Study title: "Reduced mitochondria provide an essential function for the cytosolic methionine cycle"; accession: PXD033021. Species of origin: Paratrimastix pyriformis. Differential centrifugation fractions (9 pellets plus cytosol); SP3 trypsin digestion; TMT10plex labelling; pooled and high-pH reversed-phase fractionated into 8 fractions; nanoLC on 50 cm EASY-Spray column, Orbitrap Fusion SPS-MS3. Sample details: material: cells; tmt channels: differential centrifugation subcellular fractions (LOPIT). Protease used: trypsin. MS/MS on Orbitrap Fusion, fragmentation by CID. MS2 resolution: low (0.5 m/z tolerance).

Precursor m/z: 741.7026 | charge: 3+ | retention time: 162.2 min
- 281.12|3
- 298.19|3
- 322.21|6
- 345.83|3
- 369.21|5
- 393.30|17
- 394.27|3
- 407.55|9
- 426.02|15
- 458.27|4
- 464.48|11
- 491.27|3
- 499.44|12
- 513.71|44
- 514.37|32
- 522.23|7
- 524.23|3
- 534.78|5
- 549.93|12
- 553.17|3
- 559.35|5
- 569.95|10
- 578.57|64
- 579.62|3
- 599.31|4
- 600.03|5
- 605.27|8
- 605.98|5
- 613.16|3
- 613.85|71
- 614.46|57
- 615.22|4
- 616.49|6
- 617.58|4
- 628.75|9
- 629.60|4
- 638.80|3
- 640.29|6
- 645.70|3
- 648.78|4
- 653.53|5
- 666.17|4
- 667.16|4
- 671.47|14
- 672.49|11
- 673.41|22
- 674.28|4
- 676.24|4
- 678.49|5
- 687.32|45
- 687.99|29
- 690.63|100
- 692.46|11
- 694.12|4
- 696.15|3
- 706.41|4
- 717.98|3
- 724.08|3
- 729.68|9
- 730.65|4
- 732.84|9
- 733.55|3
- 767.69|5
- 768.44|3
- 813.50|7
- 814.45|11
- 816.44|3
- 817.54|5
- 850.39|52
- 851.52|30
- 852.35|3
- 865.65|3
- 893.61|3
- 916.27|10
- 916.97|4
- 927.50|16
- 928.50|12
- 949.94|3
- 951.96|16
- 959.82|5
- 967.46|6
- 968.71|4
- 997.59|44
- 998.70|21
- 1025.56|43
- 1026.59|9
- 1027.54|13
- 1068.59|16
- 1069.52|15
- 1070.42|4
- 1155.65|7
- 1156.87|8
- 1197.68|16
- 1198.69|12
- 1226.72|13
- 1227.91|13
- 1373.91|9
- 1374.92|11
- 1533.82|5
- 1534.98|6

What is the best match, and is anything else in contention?
(tmt)-FFFAANVEAFC(cam)PAEAFR
Conf.: 99%

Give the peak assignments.
322.21: y2
393.30: y3
522.23: y4
690.63: y6
850.39: y7
426.02: y7^2+
997.59: y8
499.44: y8^2+
1068.59: y9
534.78: y9^2+
1197.68: y10
599.31: y10^2+
671.47: b3
813.50: b5
407.55: b5^2+
927.50: b6
464.48: b6^2+
1155.65: b8
578.57: b8^2+
1226.72: b9
613.85: b9^2+
1373.91: b10
687.32: b10^2+
1533.82: b11
916.27: b14^2+
673.41: y6-NH3
653.53: b3-H2O
394.27: y3 13C
674.28: y6-NH3 13C
928.50: b6 13C
998.70: y8 13C
1198.69: y10 13C

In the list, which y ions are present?
y2, y3, y4, y6, y7, y8, y9 and y10.

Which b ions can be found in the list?
b3, b5, b6, b8, b9, b10, b11 and b14.

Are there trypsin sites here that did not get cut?
None.